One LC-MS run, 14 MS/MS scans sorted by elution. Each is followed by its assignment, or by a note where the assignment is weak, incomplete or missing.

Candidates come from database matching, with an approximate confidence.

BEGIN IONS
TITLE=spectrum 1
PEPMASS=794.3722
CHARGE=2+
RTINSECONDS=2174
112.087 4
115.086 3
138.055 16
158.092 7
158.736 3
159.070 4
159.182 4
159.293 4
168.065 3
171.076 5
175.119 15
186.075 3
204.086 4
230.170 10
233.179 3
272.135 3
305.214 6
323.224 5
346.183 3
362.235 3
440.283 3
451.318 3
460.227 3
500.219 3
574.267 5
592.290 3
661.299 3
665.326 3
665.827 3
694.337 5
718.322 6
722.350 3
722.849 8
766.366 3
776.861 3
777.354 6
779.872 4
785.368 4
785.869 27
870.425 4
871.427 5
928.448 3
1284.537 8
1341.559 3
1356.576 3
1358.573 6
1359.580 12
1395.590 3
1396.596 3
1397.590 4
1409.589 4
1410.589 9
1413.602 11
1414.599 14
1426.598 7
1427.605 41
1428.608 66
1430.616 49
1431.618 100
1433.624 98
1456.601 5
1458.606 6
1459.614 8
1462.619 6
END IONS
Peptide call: [TMTpro]-GSGGGSYGSGGGGGGGR - 0.90
Modified residues: a TMTpro tag on the N-terminus
Chemical formula: C56[13C]7H99N21[15N]2O25
Calculated mass: 1586.7358 Da
Order not fixed by the main ion series: S2-Y7
Annotation: 112.087 R-NH3 immonium | 158.092 y1-NH3 | 175.119 y1 | 272.135 y3-NH3 | 305.214 whole tag | 346.183 y4 | 362.235 b1 | 460.227 y6 | 500.219 y7-NH3 | 574.267 y8 | 661.299 y9 | 718.322 y10 | 785.368 p-H2O^2+ | 870.425 b7

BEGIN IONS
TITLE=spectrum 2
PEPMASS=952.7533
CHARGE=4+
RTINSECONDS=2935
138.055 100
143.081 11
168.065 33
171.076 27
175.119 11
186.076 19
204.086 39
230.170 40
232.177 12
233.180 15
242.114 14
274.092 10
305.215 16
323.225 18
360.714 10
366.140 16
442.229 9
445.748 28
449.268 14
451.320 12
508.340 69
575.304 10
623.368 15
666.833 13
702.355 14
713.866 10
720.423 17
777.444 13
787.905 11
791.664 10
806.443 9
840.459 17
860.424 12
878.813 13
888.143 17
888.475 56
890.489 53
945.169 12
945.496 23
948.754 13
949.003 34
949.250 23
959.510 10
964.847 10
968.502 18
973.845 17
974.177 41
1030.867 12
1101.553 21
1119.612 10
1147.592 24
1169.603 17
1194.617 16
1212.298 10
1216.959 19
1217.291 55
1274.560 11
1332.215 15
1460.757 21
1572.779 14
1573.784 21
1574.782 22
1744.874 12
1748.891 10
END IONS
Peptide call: [TMTpro]-GSP[Oxidation]GEAGRP[Oxidation]GEAGLP[Oxidation]GAK[TMTpro]GLTGSP[Oxidation]GSP[Oxidation]GPDGK[TMTpro] - 0.30
Annotation: 242.114 internal P[Oxidation]GA | 305.215 whole tag | 360.714 y4^2+ | 445.748 y6^2+ | 449.268 b2 | 451.320 y1 | 508.340 y2 | 623.368 y3 | 720.423 y4 | 777.444 y5 | 888.475 y23^3+ | 890.489 y6 | 959.510 y7-H2O | 1147.592 y9 | 1332.215 y23^2+ | 1572.779 b14 | 1573.784 b14 13C | 1574.782 b14 13C2

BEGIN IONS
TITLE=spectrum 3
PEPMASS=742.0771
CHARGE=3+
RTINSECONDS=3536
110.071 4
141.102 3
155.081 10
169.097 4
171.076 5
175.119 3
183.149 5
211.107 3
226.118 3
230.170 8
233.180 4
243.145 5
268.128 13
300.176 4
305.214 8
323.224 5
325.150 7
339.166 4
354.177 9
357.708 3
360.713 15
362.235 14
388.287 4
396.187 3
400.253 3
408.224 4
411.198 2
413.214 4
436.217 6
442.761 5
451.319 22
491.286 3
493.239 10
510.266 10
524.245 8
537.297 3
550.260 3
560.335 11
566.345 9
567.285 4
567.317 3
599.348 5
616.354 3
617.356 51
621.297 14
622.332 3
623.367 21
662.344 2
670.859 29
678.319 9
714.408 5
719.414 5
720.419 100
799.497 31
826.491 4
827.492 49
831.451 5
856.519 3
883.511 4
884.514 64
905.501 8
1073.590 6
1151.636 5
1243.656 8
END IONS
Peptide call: [TMTpro]-GPTGPIGPP[Oxidation]GPAGQPGDK[TMTpro] - 0.75
Annotation: 141.102 internal PA-CO | 155.081 internal GP | 169.097 internal PA | 171.076 internal P[Oxidation]G | 211.107 internal PP[Oxidation] | 226.118 internal QP | 268.128 internal GPP[Oxidation] | 305.214 whole tag | 325.150 internal GPP[Oxidation]G | 339.166 internal P[Oxidation]GPA | 354.177 internal PAGQ | 360.713 y4^2+ | 362.235 b1 | 396.187 internal P[Oxidation]GPAG | 436.217 internal PP[Oxidation]GPA | 451.319 y1 | 493.239 internal PP[Oxidation]GPAG | 524.245 internal P[Oxidation]GPAGQ | 537.297 y8^2+ | 560.335 b3 | 566.345 y2 | 599.348 b4-H2O | 617.356 b4 | 622.332 y10^2+ | 623.367 y3 | 662.344 y11-NH3^2+ | 670.859 y11^2+ | 714.408 b5 | 720.419 y4 | 799.497 a6 | 827.492 b6 | 831.451 y5-NH3 | 856.519 a7 | 884.514 b7 | 905.501 y6 | 1073.590 y8 | 1151.636 b10 | 1243.656 y10

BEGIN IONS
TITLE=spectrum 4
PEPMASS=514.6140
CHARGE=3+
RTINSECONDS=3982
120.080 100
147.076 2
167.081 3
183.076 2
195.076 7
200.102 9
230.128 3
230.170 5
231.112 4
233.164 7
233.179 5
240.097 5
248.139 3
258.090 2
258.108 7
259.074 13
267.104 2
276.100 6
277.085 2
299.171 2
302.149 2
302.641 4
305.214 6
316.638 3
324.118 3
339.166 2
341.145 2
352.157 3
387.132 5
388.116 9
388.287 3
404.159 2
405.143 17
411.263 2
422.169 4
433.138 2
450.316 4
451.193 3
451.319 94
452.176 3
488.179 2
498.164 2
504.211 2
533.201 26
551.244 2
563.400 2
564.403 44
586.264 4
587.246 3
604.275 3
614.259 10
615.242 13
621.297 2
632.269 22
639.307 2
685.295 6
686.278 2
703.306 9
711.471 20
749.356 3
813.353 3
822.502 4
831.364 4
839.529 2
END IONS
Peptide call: QM[Oxidation]EQVAQFLK[TMTpro] - 0.99
Modified residues: oxidation on M2 and a TMTpro tag on K10
Chemical formula: C62[13C]7H113N15[15N]2O20S
Calculated mass: 1540.8244 Da
Order not fixed by the main ion series: Q1-M2
Annotation: 120.080 F immonium | 200.102 internal AQ | 240.097 internal EQ-H2O | 258.090 b2-H2O | 258.108 internal EQ | 259.074 b2-NH3 | 276.100 b2 | 277.085 internal M[Oxidation]E | 299.171 internal QVA | 305.214 whole tag | 341.145 b3-CH4SO | 387.132 b3-H2O | 388.116 b3-NH3 | 405.143 b3 | 451.319 y1 | 504.211 internal M[Oxidation]EQV | 533.201 b4 | 564.403 y2 | 604.275 a5 | 614.259 b5-H2O | 615.242 b5-NH3 | 632.269 b5 | 639.307 b6-CH4SO | 685.295 b6-H2O | 686.278 b6-NH3 | 703.306 b6 | 711.471 y3 | 813.353 b7-H2O | 822.502 y4-NH3 | 831.364 b7 | 839.529 y4

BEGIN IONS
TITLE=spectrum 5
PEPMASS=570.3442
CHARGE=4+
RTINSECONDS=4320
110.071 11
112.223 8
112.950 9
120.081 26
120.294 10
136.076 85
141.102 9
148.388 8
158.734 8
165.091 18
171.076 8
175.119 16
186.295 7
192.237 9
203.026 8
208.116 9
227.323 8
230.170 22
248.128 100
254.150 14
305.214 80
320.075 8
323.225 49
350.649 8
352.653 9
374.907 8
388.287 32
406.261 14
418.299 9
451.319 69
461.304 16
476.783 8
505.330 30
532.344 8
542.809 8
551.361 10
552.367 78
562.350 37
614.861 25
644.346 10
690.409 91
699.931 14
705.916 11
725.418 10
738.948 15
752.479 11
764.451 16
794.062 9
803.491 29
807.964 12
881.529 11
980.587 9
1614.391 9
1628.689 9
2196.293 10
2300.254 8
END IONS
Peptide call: [TMTpro]-TVGQLYK[TMTpro]EQ[Deamidated]LGK[TMTpro] with an M+1 precursor - 0.80; else [TMTpro]-TVGQLYK[TMTpro]EQLGK[TMTpro] with an M+2 precursor - 0.05
Annotation, assuming the first: 136.076 Y immonium | 305.214 whole tag | 406.261 b1 | 451.319 y1 | 505.330 b2 | 562.350 b3 | 690.409 b4 | 699.931 b7^2+ | 725.418 internal YK[TMTpro]E | 764.451 b8^2+ | 803.491 b5

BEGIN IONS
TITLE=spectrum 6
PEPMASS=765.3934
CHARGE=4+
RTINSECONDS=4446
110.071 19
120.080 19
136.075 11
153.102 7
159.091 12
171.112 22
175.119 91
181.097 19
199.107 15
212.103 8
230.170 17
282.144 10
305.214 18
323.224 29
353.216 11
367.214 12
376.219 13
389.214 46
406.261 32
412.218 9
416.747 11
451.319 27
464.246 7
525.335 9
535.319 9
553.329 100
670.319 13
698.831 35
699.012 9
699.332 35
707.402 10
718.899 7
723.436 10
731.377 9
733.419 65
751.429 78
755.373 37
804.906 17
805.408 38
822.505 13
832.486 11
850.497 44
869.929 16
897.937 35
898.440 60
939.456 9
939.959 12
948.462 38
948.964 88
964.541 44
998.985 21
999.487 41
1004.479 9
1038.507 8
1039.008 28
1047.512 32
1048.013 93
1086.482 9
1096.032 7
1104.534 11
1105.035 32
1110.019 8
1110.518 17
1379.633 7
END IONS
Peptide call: [TMTpro]-TFPTVNPTTGEVIGHVAEGDRADVDR with an M+1 precursor - 0.99
Modified residues: a TMTpro tag on the N-terminus
Chemical formula: C125[13C]7H210N36[15N]2O45
Calculated mass: 3056.5488 Da
Order not fixed by the main ion series: P3-T4, G10-E11, H15-D20, R21-D23, V24-D25
Annotation: 110.071 H immonium | 120.080 F immonium | 171.112 internal IG | 175.119 y1 | 181.097 internal PT-H2O | 199.107 internal PT | 212.103 internal NP | 305.214 whole tag | 389.214 y3 | 406.261 b1 | 412.218 internal PTVN | 525.335 a2 | 535.319 b2-H2O | 553.329 b2 | 670.319 y12^2+ | 698.831 y13^2+ | 699.332 y13^2+ 13C | 723.436 a4 | 731.377 y6 | 733.419 b4-H2O | 751.429 b4 | 755.373 y14^2+ | 804.906 y15^2+ | 805.408 y15^2+ 13C | 822.505 a5 | 832.486 b5-H2O | 850.497 b5 | 897.937 y17^2+ | 898.440 y17^2+ 13C | 939.456 y18-H2O^2+ | 939.959 y18-H2O^2+ 13C | 948.462 y18^2+ | 948.964 y18^2+ 13C | 964.541 b6 | 998.985 y19^2+ | 999.487 y19^2+ 13C | 1038.507 y20-H2O^2+ | 1039.008 y20-NH3^2+ | 1047.512 y20^2+ | 1048.013 y20^2+ 13C | 1086.482 y10-NH3 | 1104.534 y21^2+ | 1105.035 y21^2+ 13C | 1379.633 y13-NH3

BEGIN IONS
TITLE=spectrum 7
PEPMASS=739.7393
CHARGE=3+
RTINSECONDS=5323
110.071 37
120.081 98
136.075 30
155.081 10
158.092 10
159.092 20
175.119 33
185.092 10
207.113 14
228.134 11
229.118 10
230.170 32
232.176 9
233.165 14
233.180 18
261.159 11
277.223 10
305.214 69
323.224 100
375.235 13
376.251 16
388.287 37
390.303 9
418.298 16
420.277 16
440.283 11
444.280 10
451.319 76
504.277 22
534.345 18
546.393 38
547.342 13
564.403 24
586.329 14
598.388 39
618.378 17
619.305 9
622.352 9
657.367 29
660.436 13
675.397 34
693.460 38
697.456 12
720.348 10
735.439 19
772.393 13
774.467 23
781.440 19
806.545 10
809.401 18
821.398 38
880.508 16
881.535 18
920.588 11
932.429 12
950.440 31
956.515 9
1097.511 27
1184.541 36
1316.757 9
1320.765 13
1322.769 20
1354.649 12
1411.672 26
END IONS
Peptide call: K[TMTpro]LFIGGLSFETTDESLR - 0.75; else [TMTpro]-KLFIGGLSFETTDESLR - 0.20
Annotation, assuming the first: 120.081 F immonium | 158.092 y1-NH3 | 175.119 y1 | 228.134 internal IGG | 305.214 whole tag | 375.235 y3 | 504.277 y4 | 546.393 b2 | 619.305 y5 | 693.460 b3 | 720.348 y6 | 806.545 b4 | 821.398 y7 | 920.588 b6 | 932.429 y8-H2O | 950.440 y8 | 1097.511 y9 | 1184.541 y10 | 1354.649 y12 | 1411.672 y13

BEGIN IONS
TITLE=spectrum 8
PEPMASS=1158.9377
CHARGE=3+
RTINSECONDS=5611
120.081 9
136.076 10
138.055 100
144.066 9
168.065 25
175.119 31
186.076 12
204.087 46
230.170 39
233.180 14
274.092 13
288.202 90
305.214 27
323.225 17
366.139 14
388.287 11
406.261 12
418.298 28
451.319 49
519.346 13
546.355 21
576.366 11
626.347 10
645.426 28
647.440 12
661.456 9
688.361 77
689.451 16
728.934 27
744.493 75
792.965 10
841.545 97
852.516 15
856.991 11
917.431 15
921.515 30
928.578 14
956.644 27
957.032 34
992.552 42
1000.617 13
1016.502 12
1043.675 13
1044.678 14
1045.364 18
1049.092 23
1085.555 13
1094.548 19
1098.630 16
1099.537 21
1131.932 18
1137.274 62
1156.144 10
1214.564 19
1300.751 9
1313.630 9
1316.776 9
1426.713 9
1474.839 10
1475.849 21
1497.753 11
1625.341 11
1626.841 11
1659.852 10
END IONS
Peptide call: [TMTpro]-TLGLYGK[TMTpro]DQQEAALVDM[Oxidation]VNDGVEDLR with an M+1 precursor - 0.99
Modified residues: a TMTpro tag on the N-terminus, a TMTpro tag on K7 and oxidation on M17
Chemical formula: C137[13C]14H247N35[15N]4O51S
Calculated mass: 3472.8005 Da
Order not fixed by the main ion series: G6-D8, N19-D20, G21-D24
Annotation: 136.076 Y immonium | 175.119 y1 | 288.202 y2 | 305.214 whole tag | 406.261 b1 | 519.346 b2 | 576.366 b3 | 661.456 a4 | 688.361 y6 | 689.451 b4 | 728.934 b8^2+ | 792.965 b9^2+ | 852.516 b5 | 856.991 b10^2+ | 917.431 y8 | 921.515 b11^2+ | 957.032 b12^2+ | 992.552 b13^2+ | 1016.502 y9 | 1049.092 b14^2+ | 1098.630 b15^2+ | 1099.537 y10-CH4SO | 1137.274 p-CH4SO^3+ | 1156.144 b16^2+ | 1214.564 y11-CH4SO | 1313.630 y12-CH4SO | 1426.713 y13-CH4SO | 1497.753 y14-CH4SO

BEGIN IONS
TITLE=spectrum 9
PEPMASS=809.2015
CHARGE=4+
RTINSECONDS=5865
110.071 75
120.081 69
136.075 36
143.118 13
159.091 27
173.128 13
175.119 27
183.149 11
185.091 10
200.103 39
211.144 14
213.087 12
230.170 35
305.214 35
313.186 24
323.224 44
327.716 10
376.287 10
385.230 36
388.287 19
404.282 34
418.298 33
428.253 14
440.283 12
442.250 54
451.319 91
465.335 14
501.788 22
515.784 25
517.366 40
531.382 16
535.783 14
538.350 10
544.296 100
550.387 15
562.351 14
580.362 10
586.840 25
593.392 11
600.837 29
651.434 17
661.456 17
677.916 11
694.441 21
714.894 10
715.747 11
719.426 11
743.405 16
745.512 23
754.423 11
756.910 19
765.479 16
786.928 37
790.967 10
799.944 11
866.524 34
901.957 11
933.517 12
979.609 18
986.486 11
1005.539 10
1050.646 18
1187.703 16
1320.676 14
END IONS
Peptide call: unidentified

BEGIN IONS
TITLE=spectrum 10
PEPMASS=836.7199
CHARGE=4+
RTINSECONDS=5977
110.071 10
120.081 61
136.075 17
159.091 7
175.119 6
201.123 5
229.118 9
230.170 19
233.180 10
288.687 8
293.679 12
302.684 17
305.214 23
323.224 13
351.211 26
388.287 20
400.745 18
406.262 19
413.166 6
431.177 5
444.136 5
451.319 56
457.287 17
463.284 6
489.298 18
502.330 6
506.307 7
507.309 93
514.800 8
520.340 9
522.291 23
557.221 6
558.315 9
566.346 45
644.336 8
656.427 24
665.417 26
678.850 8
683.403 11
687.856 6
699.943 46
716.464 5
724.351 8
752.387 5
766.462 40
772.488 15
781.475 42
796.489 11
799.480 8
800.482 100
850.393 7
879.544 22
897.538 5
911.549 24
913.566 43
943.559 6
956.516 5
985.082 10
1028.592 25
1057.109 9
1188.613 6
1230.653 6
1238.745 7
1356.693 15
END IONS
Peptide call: [TMTpro]-TTPPVLDSDGSFFLYSK[TMTpro]LTVDK[TMTpro] with an M+1 precursor - 0.99
Modified residues: a TMTpro tag on the N-terminus, a TMTpro tag on K17 and a TMTpro tag on K22
Chemical formula: C136[13C]21H247N27[15N]6O45
Calculated mass: 3341.8580 Da
Order not fixed by the main ion series: P3-V5, S8-D9, G10-S11, F13-L14
Annotation: 120.081 F immonium | 136.075 Y immonium | 201.123 internal TV | 229.118 internal LD | 305.214 whole tag | 406.262 b1 | 431.177 internal LDSD | 451.319 y1 | 489.298 b2-H2O | 502.330 internal SK[TMTpro]-H2O | 507.309 b2 | 520.340 internal SK[TMTpro] | 522.291 internal PPVLD | 566.346 y2 | 656.427 y6^2+ | 665.417 y3 | 683.403 b4-H2O | 699.943 y7^2+ | 766.462 y4 | 772.488 a5 | 781.475 y8^2+ | 796.489 internal LYSK[TMTpro] | 800.482 b5 | 879.544 y5 | 911.549 y10^2+ | 913.566 b6 | 985.082 y11^2+ | 1028.592 b7 | 1057.109 y13^2+ | 1230.653 b9 | 1356.693 b11-H2O

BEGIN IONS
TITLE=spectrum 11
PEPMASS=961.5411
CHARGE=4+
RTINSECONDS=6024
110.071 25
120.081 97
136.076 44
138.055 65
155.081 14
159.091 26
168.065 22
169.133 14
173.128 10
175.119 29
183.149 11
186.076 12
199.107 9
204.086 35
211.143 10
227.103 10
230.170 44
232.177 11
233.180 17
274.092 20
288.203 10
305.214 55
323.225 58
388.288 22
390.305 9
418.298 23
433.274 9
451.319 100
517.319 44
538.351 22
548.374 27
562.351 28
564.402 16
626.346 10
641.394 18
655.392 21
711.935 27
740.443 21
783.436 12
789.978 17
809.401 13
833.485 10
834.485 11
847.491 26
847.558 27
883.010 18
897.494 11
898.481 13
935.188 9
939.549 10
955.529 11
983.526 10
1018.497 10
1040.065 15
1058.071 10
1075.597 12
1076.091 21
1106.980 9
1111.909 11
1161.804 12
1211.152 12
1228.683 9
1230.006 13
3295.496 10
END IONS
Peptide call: [TMTpro]-K[TMTpro]GSELWLGVDALGLNIYEQN[Deamidated]DRLTPK[TMTpro] - 0.55; else [TMTpro]-K[TMTpro]GSELWLGVDALGLN[Deamidated]IYEQNDRLTPK[TMTpro] - 0.20; else [TMTpro]-K[TMTpro]GSELWLGVDALGLNIYEQ[Deamidated]NDRLTPK[TMTpro] - 0.10
Annotation, assuming the first: 136.076 Y immonium | 159.091 W immonium | 305.214 whole tag | 451.319 y1 | 517.319 y6^2+ | 548.374 y2 | 562.351 b5^2+ | 655.392 b6^2+ | 711.935 b7^2+ | 740.443 b8^2+ | 789.978 b9^2+ | 847.491 b10^2+ | 883.010 b11^2+ | 898.481 y12^2+ | 939.549 b12^2+ | 983.526 y14^2+ | 1040.065 y15^2+ | 1075.597 y16^2+ | 1076.091 y16^2+ 13C | 1211.152 y19^2+

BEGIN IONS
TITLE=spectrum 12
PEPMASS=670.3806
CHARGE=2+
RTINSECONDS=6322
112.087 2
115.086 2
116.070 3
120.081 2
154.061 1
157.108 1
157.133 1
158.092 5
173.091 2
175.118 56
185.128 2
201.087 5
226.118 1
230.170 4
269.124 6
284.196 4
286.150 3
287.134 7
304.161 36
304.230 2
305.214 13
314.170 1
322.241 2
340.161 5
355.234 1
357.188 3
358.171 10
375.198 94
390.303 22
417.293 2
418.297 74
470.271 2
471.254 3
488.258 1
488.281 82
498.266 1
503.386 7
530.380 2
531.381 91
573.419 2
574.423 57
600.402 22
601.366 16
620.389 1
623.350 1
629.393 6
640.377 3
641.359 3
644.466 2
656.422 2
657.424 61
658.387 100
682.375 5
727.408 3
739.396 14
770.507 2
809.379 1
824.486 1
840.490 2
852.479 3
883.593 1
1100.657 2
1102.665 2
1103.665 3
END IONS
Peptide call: [TMTpro]-LLC[Trioxidation]GLLAER - 0.90
Modified residues: a TMTpro tag on the N-terminus and trioxidation on C3
Chemical formula: C51[13C]7H103N13[15N]2O18S
Calculated mass: 1338.7502 Da
Order not fixed by the main ion series: none
Annotation: 112.087 R-NH3 immonium | 157.108 y1-H2O | 157.133 internal LA-CO | 158.092 y1-NH3 | 173.091 internal AE-CO | 175.118 y1 | 185.128 internal LA | 201.087 internal AE | 284.196 internal GLL | 286.150 y2-H2O | 287.134 y2-NH3 | 304.161 y2 | 305.214 whole tag | 314.170 internal LAE | 355.234 internal GLLA | 357.188 y3-H2O | 358.171 y3-NH3 | 375.198 y3 | 390.303 a1 | 418.297 b1 | 470.271 y4-H2O | 471.254 y4-NH3 | 488.281 y4 | 503.386 a2 | 531.381 b2 | 601.366 y5 | 640.377 y6-H2O | 641.359 y6-NH3 | 658.387 y6 | 682.375 b3 | 739.396 b4 | 809.379 y7 | 824.486 a5 | 852.479 b5

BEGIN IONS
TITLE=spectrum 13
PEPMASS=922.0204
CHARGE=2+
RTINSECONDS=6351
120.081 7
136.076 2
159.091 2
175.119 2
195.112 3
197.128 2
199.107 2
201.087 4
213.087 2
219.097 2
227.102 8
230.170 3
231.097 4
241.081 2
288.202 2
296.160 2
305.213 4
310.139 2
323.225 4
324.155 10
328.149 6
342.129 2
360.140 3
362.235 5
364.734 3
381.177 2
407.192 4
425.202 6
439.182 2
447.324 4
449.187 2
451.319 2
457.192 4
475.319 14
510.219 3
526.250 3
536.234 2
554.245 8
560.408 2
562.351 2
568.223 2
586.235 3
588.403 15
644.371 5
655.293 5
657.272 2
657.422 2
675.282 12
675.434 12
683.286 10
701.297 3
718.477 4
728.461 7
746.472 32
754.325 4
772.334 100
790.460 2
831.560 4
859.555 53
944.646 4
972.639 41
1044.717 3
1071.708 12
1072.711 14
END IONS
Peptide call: [TMTpro]-GIISALLVPPETEEA - 0.99
Modified residues: a TMTpro tag on the N-terminus
Chemical formula: C77[13C]7H140N16[15N]2O27
Calculated mass: 1842.0311 Da
Order not fixed by the main ion series: P10-E11, T12-E13, E14-A15
Annotation: 195.112 internal PP | 197.128 internal VP | 199.107 internal PE-CO | 201.087 y2-H2O | 213.087 internal ET-H2O | 219.097 y2 | 227.102 internal PE | 231.097 internal ET | 305.213 whole tag | 310.139 internal PET-H2O | 324.155 internal PPE | 328.149 internal PET | 342.129 internal ETE-H2O | 360.140 internal ETE | 362.235 b1 | 425.202 internal PPET | 447.324 a2 | 449.187 y4 | 457.192 internal PETE | 475.319 b2 | 554.245 internal PPETE | 560.408 a3 | 586.235 internal PETEE | 588.403 b3 | 657.272 y6-H2O | 657.422 b4-H2O | 675.282 y6 | 675.434 b4 | 683.286 internal PPETEE | 718.477 a5 | 728.461 b5-H2O | 746.472 b5 | 754.325 y7-H2O | 772.334 y7 | 831.560 a6 | 859.555 b6 | 944.646 a7 | 972.639 b7 | 1071.708 b8 | 1072.711 b8 13C

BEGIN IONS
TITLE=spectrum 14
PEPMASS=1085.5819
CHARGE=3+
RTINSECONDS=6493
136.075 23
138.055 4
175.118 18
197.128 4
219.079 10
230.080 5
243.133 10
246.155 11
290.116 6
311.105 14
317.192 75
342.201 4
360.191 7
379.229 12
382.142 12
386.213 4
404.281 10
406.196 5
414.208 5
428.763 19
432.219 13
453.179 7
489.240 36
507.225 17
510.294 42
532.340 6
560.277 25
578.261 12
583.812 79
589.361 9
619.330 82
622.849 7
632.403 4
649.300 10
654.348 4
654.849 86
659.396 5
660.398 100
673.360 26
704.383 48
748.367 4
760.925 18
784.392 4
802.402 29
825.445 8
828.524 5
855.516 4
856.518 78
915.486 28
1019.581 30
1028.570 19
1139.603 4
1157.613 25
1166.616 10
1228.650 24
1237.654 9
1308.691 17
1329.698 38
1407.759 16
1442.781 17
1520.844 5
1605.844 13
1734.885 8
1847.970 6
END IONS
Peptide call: [TMTpro]-VGAGAPVYM[Oxidation]AAVLEYLTAEILELAGN[Deamidated]AAR - 0.99
Modified residues: a TMTpro tag on the N-terminus, oxidation on M9 and deamidation on N26
Chemical formula: C140[13C]7H237N33[15N]2O45S
Calculated mass: 3253.7229 Da
Order not fixed by the main ion series: G2-A3, P6-V7
Annotation: 136.075 Y immonium | 175.118 y1 | 197.128 internal PV | 219.079 internal M[Oxidation]A | 243.133 internal LE | 246.155 y2 | 290.116 internal M[Oxidation]AA | 311.105 internal YM[Oxidation] | 317.192 y3 | 342.201 internal VLE | 360.191 internal PVY | 382.142 internal YM[Oxidation]A | 404.281 b1 | 406.196 internal LEY | 414.208 y4-H2O | 432.219 y4 | 453.179 internal YM[Oxidation]AA | 489.240 y5 | 507.225 internal PVYM[Oxidation] | 532.340 b3 | 560.277 y6 | 578.261 internal PVYM[Oxidation]A | 589.361 b4 | 632.403 a5 | 649.300 internal PVYM[Oxidation]AA | 660.398 b5 | 673.360 y7 | 784.392 y8-H2O | 802.402 y8 | 828.524 a7 | 856.518 b7 | 915.486 y9 | 1019.581 b8 | 1028.570 y10 | 1139.603 y11-H2O | 1157.613 y11 | 1166.616 b9 | 1228.650 y12 | 1237.654 b10 | 1308.691 b11 | 1329.698 y13 | 1407.759 b12 | 1442.781 y14 | 1520.844 b13 | 1605.844 y15 | 1734.885 y16 | 1847.970 y17

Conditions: In terms of species, the sample is from Homo sapiens. Peptides were generated by digestion with trypsin. Instrument: Orbitrap Exploris 480; fragmentation: HCD.